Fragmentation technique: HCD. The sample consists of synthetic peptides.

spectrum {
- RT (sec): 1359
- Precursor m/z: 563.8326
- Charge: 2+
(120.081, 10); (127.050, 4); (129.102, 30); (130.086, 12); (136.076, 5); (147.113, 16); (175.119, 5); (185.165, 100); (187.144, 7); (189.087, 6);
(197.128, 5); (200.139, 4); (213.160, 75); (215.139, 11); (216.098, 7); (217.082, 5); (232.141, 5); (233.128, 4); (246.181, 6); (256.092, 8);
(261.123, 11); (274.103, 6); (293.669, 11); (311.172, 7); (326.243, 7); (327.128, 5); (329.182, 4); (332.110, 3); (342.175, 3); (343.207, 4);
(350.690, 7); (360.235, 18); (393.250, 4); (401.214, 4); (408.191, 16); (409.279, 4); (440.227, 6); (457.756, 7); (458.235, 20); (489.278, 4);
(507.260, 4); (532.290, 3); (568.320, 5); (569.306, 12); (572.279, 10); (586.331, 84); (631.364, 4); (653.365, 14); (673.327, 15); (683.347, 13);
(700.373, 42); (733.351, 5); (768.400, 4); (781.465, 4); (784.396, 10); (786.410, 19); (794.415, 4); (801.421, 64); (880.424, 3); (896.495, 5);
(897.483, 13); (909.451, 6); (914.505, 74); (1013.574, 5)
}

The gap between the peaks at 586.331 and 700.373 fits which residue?
Delta = 114.042; match: asparagine (N) (residue mass 114.043).

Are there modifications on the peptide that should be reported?
No.

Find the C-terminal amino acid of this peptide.
Lysine (K)

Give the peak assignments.
- 129.102: y1-H2O
- 130.086: y1-NH3
- 147.113: y1
- 185.165: a2
- 187.144: int(LT-CO)
- 197.128: int(LT-H2O)
- 213.160: b2
- 215.139: int(LT)
- 216.098: int(TN)
- 293.669: y5^2+
- 311.172: int(LTN-H2O)
- 326.243: b3
- 329.182: int(LTN)
- 342.175: y6-NH3^2+
- 343.207: y3-NH3
- 350.690: y6^2+
- 360.235: y3
- 401.214: y7^2+
- 409.279: b4-H2O
- 440.227: int(PEGR)
- 457.756: y8^2+
- 489.278: y4
- 568.320: y5-H2O
- 569.306: y5-NH3
- 586.331: y5
- 683.347: y6-NH3
- 700.373: y6
- 784.396: y7-NH3
- 801.421: y7
- 896.495: y8-H2O
- 897.483: y8-NH3
- 914.505: y8
- 1013.574: y9

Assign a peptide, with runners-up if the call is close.
* LVLTNPEGRK | 0.99
Further peaks fit a co-eluting peptide: GDTAKPYFVK (2+), giving y2 246.181, b3 274.103, y3 393.250, y5 653.365, b7 733.351, y6 781.465, b8 880.424